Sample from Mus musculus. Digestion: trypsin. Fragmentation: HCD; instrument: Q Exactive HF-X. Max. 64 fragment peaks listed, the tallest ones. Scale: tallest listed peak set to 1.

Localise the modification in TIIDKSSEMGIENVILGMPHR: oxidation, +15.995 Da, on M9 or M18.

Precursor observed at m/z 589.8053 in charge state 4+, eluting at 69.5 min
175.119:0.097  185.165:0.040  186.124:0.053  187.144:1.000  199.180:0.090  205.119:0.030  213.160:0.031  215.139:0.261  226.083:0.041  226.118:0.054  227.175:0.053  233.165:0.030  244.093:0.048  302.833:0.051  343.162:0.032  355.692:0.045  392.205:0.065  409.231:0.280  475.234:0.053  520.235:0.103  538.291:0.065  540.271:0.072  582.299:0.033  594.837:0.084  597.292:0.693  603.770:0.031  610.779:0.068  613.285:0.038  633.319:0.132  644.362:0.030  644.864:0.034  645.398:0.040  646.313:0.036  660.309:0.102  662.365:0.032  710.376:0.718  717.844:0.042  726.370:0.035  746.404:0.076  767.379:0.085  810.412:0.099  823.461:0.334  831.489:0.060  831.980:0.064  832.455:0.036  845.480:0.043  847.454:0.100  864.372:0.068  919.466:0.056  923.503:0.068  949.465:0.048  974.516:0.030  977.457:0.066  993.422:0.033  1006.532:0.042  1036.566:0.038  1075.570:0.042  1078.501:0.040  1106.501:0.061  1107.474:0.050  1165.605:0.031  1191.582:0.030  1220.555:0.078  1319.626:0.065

Supporting ion data: y5 at 597.292, y6 at 710.376 and y7 at 823.461. Fit: M9, not M18. M9 bears the modification, and the peptide is TIIDKSSEM[Oxidation]GIENVILGMPHR.

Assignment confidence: 0.99
Fragment assignments: 175.12 [y1], 185.17 [internal VI-28], 187.14 [a2], 199.18 [internal II-28], 205.12 [y3^2], 213.16 [internal VI], 215.14 [b2], 226.08 [internal EN-18], 227.18 [internal II], 244.09 [internal EN], 343.16 [internal ENV], 355.69 [y6^2], 392.21 [y3-17], 409.23 [y3], 540.27 [y4], 597.29 [y5], 710.38 [y6], 717.84 [b13^2], 767.38 [b14^2], 823.46 [y7], 1036.57 [y9], 1078.50 [b10], 1165.61 [y10], 1191.58 [b11]
Probable second peptide in the scan: GPVREGDVLTLLESER/3 at m/z 590.65, with 520.24 [y4], 633.32 [y5], 746.40 [y6], 810.41 [b8], 847.45 [y7]